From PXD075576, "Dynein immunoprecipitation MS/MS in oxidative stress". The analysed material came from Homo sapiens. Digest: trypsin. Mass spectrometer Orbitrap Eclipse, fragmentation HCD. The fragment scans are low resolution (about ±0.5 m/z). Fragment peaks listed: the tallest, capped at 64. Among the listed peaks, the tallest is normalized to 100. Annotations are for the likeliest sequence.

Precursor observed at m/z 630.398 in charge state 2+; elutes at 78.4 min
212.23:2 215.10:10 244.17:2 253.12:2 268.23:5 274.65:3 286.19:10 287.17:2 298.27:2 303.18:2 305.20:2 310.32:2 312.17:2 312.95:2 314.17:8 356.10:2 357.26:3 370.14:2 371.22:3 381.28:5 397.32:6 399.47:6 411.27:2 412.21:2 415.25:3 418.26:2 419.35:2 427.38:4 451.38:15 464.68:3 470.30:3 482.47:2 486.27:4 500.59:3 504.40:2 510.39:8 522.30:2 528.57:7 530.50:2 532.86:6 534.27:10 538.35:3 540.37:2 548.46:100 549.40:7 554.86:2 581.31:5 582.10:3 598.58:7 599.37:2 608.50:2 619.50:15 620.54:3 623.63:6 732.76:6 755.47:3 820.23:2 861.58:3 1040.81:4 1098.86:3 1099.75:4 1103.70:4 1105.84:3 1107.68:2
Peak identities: 215.10 is b2; 268.23 is b3-H2O; 286.19 is b3; 381.28 is b4-H2O; 399.47 is b4; 451.38 is y1; 510.39 is b5-H2O; 528.57 is b5; 530.50 is y2-H2O; 548.46 is y2; 549.40 is y2 isotope; 619.50 is y3; 620.54 is y3 isotope; 861.58 is y5
Proposed peptide: TLALELAPK[+304.2071]
Posterior probability: 0.99
Molecular formula: C52[13C]7H103N11[15N]2O16
Theoretical neutral mass: 1258.7821 Da
Matched intensity: 55%
Backbone bonds with an ion: 7 of 8
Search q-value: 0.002
Precursor neutral mass: 1258.781 Da
Residues whose order the peaks leave open: T1-L2